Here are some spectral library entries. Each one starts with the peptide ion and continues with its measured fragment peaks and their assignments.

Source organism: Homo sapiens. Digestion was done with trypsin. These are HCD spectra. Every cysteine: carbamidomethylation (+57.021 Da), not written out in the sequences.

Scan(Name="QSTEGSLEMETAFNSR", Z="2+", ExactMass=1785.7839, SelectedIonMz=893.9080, peak_mz=np.array([175.121,187.146,231.100,243.136,262.153,282.111,288.121,300.122,376.197,387.193,393.144,411.154,429.165,450.166,468.177,486.188,519.188,523.267,537.200,545.226,555.209,573.219,594.305,640.300,668.295,686.306,695.353,797.337,806.386,815.350,824.396,955.438,1002.517,1066.468,1084.482,1131.566,1197.568,1230.642,1284.601,1341.625]), intensity=np.array([732,667,810,661,1936,906,1130,949,3792,726,1989,1622,1649,2266,1423,1936,622,5186,1366,607,6709,2891,4397,1027,3491,1028,6465,1567,726,2581,6284,10000,2251,1348,9512,1246,4443,842,1549,2377]), ion=["y1","","internal TE","internal LE","y2","","internal TEG","b3-NH3","y3","internal EGSL","","","b4-NH3","","","b5-NH3","","y4","","","","b6-NH3","y5","","","b7-NH3","y6","","y7-H2O","b8-NH3","y7","y8","","y9-H2O","y9","","y10","","y11","y12"])
Certainty: 99%

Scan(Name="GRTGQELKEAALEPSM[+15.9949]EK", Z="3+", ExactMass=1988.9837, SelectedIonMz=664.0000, peak_mz=np.array([102.055,110.072,129.103,136.076,147.113,175.119,216.098,240.135,329.182,491.260,500.265,516.269,517.793,535.785,543.278,571.304,607.277,613.847,623.543,623.792,623.833,624.333,629.301,631.331,642.670,655.322,657.648,657.995,692.370,736.319,742.386,746.368,759.411,793.397,798.373,831.052,833.870,849.404,870.480,991.472]), intensity=np.array([844,1296,10000,1536,1416,1207,874,720,963,732,1720,1168,1099,1450,859,656,3064,664,959,985,765,967,1964,655,2864,675,903,1015,699,735,3074,1044,714,1095,1102,1079,656,1199,825,996]), ion=["E immonium","","y1-H2O","","y1","","","","internal KEA","b9-H2O++","","","","b10++","y5-CH4SO","b11++","y5","","","","","","b6","","precursor-CH4SO+++","","","precursor-H2O+++","b13++","y6","b7","","","","","","","y7","b8","y9"])
Certainty: 99%

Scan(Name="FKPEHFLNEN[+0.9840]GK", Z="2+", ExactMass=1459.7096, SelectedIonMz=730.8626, peak_mz=np.array([110.072,120.081,129.102,130.086,147.113,199.108,204.134,221.838,227.102,231.149,272.172,276.171,285.135,319.161,341.146,364.161,442.171,448.205,480.232,483.235,511.228,549.747,562.249,584.273,593.280,624.316,657.325,675.330,727.383,738.354,756.329,822.400,867.396,888.403,959.456,982.430,987.471,1101.557,1167.538,1185.553]), intensity=np.array([1023,803,10000,326,616,421,2559,365,387,286,483,955,350,1167,367,891,289,308,1260,311,577,287,734,443,2178,625,545,980,354,313,348,1301,721,1536,1127,873,873,333,592,2839]), ion=["H immonium","F immonium","y1-H2O","y1-NH3","y1","internal PE-CO","y2","","internal PE","","","b2","internal HF","y3","","internal PEH","","y4","y8++","","internal PEHF","","y5","y10-H2O++","y10++","internal PEHFL","y11++","y6","","internal PEHFLN","","y7","","","y8","","","","y10-H2O","y10"])
Certainty: 99%

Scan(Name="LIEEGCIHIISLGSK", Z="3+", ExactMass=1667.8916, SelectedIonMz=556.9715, peak_mz=np.array([120.081,129.102,130.065,130.086,136.076,147.113,157.134,185.129,189.087,199.181,215.139,217.082,219.149,227.175,234.145,243.134,247.144,249.160,274.103,291.167,315.129,345.176,427.758,491.282,572.227,592.825,604.368,648.341,657.351,701.422,712.863,717.452,721.868,726.288,743.500,778.409,844.434,854.510,899.597,967.598]), intensity=np.array([3813,3354,657,1178,2152,1937,644,631,831,10000,1470,964,3289,2058,1274,1271,1141,795,881,2422,668,791,1024,2661,717,3130,2510,1019,1242,635,4026,1752,4917,927,1681,1030,695,2739,1215,845]), ion=["","y1-H2O","","y1-NH3","","y1","","","","a2","internal IE-CO","","","b2","y2","internal IE","","","","y3","","internal SLGS","y8++","y5","","y11++","y6","y12-H2O++","y12++","","y13-H2O++","y7","y13++","","","y14++","","y8","","y9"])
Certainty: 99%